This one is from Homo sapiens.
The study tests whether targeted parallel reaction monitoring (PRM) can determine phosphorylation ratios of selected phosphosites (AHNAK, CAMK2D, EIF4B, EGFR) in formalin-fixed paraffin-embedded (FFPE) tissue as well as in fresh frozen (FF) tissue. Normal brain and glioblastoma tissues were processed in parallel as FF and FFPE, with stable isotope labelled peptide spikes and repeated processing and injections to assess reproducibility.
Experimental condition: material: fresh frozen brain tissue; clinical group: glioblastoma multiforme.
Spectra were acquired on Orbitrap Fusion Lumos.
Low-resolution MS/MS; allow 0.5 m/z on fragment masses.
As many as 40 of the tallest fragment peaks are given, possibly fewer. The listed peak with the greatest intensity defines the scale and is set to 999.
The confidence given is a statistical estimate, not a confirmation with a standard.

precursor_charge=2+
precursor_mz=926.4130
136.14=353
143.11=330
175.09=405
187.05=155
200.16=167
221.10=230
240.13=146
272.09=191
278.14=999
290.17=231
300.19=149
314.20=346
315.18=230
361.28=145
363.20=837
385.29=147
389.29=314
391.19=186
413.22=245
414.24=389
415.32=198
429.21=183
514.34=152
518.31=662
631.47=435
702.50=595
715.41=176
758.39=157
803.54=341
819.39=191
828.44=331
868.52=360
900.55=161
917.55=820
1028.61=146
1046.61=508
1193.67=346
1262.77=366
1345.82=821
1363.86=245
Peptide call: YGGITS[Phospho]FENTAIEVDR (medium); YGGIT[Phospho]SFENTAIEVDR (very low)
These differ only in where the modification sits.
Measured neutral mass: 1850.811 Da
Peaks accounted for for the first candidate: 278.14 -> b3, 518.31 -> y4, 702.50 -> y6, 1046.61 -> y9, 631.47 -> y5, 175.09 -> y1, 1262.77 -> y11-H3PO4, 1193.67 -> y10, 803.54 -> y7, 389.29 -> y3, 1363.86 -> y12-H3PO4, 290.17 -> y2, 221.10 -> b2, 391.19 -> b4, 900.55 -> y8-NH3, 1028.61 -> y9-H2O